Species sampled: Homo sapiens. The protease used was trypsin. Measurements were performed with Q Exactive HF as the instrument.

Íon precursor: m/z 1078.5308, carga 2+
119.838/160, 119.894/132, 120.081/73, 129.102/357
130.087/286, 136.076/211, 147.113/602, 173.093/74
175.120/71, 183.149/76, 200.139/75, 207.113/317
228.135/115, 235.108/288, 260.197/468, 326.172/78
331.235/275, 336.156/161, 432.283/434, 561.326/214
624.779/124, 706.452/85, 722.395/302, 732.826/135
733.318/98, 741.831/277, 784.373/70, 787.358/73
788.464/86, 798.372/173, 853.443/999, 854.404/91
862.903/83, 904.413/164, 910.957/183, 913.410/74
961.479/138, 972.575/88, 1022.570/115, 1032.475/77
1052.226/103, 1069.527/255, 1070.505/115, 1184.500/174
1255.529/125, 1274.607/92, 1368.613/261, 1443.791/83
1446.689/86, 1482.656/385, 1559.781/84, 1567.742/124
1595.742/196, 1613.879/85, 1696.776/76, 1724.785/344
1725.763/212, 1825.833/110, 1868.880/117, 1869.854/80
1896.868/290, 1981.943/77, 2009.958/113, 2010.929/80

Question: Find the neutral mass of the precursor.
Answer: First m/z − 1.00728, then × 2: 2155.047 Da.

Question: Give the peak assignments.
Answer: imm F 120.081, y1-18 129.102, y1-17 130.087, imm Y 136.076, y1 147.113, internal TA 173.093, internal LN-28 200.139, a2 207.113, internal LN 228.135, b2 235.108, y2 260.197, y3 331.235, b3 336.156, y4 432.283, y5 561.326, y13^2 722.395, b13-18^2 732.826, b13-17^2 733.318, b13^2 741.831, b14^2 798.372, y15^2 853.443, b15^2 862.903, b16-18^2 904.413, y16^2 910.957, b16^2 913.410, y17^2 961.479, y9 972.575, precursor-18^2 1069.527, b10 1184.500, b11 1255.529, b12 1368.613, y13 1443.791, b13 1482.656, a14 1567.742, b14 1595.742, b15 1724.785, b16 1825.833, a17 1868.880, b17 1896.868, b18 2009.958

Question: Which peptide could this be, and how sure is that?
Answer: AYTN(deam)FDAERDALNIETAIK
ID confidence: 0.98

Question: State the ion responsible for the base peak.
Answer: The ion observed at m/z 853.443 is y15^2. It represents the last 15 residues (FDAERDALNIETAIK), charge 2+.

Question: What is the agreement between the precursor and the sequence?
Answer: The mass error is +1.7 ppm, as the calculated m/z is 1078.5289.

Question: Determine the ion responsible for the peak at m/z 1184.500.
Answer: The peak at m/z 1184.500 is assigned to b10, which represents the first 10 residues (AYTNFDAERD), charge 1+.

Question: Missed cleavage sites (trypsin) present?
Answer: 1 left uncut: after R9.